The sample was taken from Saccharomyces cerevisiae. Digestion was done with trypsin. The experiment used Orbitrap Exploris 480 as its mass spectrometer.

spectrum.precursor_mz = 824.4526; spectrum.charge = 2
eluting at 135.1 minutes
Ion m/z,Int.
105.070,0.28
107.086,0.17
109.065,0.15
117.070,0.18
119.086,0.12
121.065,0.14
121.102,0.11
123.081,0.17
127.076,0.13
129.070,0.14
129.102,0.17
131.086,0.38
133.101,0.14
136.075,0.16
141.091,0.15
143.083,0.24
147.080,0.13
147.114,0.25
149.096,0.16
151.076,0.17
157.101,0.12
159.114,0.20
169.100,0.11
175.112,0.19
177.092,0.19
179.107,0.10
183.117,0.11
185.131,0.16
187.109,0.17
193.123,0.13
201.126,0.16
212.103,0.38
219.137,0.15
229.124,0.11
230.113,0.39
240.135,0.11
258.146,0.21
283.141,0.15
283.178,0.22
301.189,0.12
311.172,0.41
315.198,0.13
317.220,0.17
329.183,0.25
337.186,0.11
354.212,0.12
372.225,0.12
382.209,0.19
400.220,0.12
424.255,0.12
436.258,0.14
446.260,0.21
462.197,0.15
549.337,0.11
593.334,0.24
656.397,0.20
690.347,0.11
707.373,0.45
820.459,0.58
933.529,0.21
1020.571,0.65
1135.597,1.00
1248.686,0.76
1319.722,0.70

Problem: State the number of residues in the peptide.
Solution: 16 amino acid residues.

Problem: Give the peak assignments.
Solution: y1 +K = 147.114 | y3 +AV = 317.220 | y4 +E = 446.260 | y5 +F = 593.334 | y6 +N = 707.373 | y7 +I = 820.459 | y8 +L = 933.529 | y9 +S = 1020.571 | y10 +D = 1135.597 | y11 +L = 1248.686 | y12 +A = 1319.722 | b2 +AA = 143.083 | b3 +S = 230.113 | b4 +V = 329.183 | b5 +A = 400.220 | y1-18 = 129.102 | y6-17 = 690.347 | b3-18 = 212.103 | b4-18 = 311.172 | b5-18 = 382.209 | a4 = 301.189 | a5 = 372.225 | internal-SV-28 = 159.114 | internal-SV = 187.109 | internal-SL = 201.126 | internal-ASV-18 = 240.135 | internal-ASV = 258.146 | internal-NFEA = 462.197

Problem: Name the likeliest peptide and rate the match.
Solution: {"AASVALDSLINFEAVK": "99%"}

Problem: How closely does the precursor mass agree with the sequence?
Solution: Computed m/z 824.4512, giving +1.6 ppm error.

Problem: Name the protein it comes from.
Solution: Iron-sulfur clusters transporter ATM1, mitochondrial (ATM1, P40416), residues 294 to 309.

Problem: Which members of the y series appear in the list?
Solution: y1, y3, y4, y5, y6, y7, y8, y9, y10, y11 and y12.

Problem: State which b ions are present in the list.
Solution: b2, b3, b4 and b5.